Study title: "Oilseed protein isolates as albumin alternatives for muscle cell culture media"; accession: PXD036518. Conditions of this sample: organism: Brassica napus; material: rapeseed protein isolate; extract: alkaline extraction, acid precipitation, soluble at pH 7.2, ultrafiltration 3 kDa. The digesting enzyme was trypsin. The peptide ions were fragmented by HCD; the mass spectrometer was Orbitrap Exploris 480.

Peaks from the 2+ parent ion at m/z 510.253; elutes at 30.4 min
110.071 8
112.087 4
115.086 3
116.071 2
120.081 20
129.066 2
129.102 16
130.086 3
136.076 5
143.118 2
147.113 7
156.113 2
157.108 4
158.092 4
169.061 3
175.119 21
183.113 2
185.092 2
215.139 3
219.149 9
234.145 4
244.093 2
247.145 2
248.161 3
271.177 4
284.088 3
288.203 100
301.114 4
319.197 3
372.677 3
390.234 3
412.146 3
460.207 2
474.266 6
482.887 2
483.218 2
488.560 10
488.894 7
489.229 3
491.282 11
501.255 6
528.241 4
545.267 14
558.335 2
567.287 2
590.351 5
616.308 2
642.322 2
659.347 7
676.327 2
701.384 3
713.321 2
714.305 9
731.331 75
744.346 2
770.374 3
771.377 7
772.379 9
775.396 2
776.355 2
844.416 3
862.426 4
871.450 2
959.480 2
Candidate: EGDQVTAATK, highly likely
Modified residues: none
Molecular formula: C41H70N12O18
Theoretical neutral mass: 1018.4931 Da
Share of listed intensity explained: 14%
Bond coverage: 6 of 9
Order taken from the database: E1-Q4
Peak assignments: y1 (147.113) | y2 (248.161) | y3 (319.197) | y4 (390.234) | y5 (491.282) | y6 (590.351) | y1-H2O (129.102) | y1-NH3 (130.086) | y7-NH3 (701.384) | b2-H2O (169.061) | b3-H2O (284.088) | b4-H2O (412.146)